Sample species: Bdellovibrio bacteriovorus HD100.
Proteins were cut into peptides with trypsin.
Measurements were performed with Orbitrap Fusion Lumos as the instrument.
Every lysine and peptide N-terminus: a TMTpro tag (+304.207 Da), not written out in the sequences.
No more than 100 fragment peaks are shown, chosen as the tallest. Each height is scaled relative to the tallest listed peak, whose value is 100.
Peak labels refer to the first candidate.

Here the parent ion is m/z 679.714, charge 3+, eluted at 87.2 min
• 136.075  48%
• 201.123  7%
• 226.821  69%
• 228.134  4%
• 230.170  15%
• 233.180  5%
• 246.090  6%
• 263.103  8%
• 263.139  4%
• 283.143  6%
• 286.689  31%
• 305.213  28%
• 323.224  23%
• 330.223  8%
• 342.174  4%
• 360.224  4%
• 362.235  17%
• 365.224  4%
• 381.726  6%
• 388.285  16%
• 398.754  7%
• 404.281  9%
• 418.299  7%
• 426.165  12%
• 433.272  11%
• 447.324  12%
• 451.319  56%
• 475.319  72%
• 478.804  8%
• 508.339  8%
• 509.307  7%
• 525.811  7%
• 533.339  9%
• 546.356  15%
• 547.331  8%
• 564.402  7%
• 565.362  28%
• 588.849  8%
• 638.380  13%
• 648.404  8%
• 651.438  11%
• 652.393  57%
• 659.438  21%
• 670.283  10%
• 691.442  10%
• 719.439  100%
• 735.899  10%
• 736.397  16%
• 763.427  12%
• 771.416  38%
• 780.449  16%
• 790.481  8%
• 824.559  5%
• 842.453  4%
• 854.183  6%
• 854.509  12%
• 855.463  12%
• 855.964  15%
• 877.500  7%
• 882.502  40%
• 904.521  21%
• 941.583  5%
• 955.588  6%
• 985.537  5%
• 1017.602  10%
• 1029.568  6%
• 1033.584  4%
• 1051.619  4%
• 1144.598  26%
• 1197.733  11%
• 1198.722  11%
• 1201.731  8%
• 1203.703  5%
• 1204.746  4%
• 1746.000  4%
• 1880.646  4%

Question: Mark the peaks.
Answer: y1 = 451.319, y2 = 565.362, y3 = 652.393, y4 = 780.449, b1 = 362.235, b2 = 475.319, b4 = 719.439, b5 = 882.502, b6 = 1029.568, b7 = 1144.598, y4-NH3 = 763.427, y4-H2O(2+) = 381.726, a2 = 447.324, a4 = 691.442, a5 = 854.509, int. FD = 263.103, int. YFD = 426.165, int. PFYFD = 670.283, Y immonium = 136.075, intact tag = 305.213

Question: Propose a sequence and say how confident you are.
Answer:
  GLPFYFDLQSNK | 0.99

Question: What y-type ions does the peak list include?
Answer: y1, y2, y3 and y4.

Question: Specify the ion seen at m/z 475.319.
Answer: At m/z 475.319 the ion is b2, which denotes the first 2 residues (GL), charge 1+.